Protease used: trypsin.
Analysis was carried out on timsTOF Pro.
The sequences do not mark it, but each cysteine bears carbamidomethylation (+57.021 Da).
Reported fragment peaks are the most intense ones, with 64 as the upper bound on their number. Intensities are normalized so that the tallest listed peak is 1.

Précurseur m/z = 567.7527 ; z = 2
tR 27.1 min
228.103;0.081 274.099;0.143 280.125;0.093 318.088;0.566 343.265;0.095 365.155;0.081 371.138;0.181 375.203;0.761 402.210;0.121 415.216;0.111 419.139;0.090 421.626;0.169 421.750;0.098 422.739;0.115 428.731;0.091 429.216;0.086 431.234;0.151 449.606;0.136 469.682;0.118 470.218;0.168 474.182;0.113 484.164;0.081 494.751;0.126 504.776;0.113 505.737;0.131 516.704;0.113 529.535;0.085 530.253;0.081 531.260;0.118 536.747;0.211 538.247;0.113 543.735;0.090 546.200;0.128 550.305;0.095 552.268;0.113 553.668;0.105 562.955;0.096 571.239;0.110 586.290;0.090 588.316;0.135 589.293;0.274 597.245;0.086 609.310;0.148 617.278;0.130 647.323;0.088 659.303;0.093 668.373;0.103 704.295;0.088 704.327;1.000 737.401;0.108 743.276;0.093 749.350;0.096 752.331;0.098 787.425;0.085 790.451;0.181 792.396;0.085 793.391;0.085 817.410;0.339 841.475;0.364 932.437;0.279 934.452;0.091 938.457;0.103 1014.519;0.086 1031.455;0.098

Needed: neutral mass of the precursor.
Computed: 1133.491 Da. Method: (m/z − 1.00728) × 2.

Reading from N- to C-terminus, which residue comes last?
Lysine, symbol K.

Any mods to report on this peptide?
Yes, list deamidation on N7.

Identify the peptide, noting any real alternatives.
SDDLDVN(deam)PMK [0.98]

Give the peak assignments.
b3+ 318.088, y3+ 375.203, b5+ 546.200, y5+ 589.293, y6+ 704.327, b7-NH3+ 743.276, y7+ 817.410, y8+ 932.437

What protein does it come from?
Large ribosomal subunit assembly factor BipA (bipA, A0A0H3C6J8), residues 536 to 545.

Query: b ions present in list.
b3 and b5.

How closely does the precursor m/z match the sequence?
Referenced to the computed m/z of 567.7528, the error is -0.2 ppm.